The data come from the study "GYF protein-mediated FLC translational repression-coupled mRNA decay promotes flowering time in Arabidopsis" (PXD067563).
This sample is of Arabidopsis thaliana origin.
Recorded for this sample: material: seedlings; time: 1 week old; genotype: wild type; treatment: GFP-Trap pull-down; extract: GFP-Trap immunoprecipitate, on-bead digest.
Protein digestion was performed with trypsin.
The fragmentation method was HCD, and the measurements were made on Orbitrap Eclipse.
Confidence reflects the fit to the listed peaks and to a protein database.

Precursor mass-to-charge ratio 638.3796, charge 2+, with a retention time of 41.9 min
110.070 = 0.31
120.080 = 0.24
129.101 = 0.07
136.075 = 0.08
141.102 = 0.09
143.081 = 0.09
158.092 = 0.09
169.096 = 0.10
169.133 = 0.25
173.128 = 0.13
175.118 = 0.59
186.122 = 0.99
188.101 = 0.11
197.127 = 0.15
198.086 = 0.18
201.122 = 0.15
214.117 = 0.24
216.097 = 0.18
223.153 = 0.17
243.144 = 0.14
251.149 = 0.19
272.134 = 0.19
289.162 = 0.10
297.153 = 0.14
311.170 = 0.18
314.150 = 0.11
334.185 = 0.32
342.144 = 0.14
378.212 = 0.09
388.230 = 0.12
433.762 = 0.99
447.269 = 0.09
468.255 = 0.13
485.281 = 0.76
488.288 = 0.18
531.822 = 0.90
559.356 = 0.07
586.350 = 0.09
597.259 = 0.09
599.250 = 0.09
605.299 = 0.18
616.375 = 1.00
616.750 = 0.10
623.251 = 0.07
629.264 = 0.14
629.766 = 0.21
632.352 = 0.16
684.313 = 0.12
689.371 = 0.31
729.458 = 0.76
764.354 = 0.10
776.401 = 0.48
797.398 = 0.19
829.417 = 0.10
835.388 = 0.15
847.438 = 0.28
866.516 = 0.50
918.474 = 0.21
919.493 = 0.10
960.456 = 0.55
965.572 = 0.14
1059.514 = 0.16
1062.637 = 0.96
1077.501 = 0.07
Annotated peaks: 110.070 -> Imm-H, 158.092 -> y1-NH3+, 169.133 -> int. VP-CO, 175.118 -> y1+, 186.122 -> a2+, 197.127 -> int. VP, 198.086 -> int. GGT-H2O, 214.117 -> b2+, 216.097 -> int. GGT, 223.153 -> int. HI-CO, 251.149 -> int. HI, 311.170 -> b3+, 334.185 -> int. PVH, 433.762 -> y8++, 447.269 -> int. PVHI, 531.822 -> y10++, 559.356 -> y5+, 616.375 -> y6+, 729.458 -> y7+, 866.516 -> y8+, 1062.637 -> y10+
Likeliest peptide: NVPVHIGGTLIR
Match confidence: confident
Formula: C57H98N18O15; Monoisotopic mass: 1274.7459 Da; Error: -1.0 ppm; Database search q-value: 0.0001; Source protein: Putative 4-hydroxy-4-methyl-2-oxoglutarate aldolase 3 (At5g56260, Q9FH13); Order not fixed by the main ion series: N1-V2, G8-I11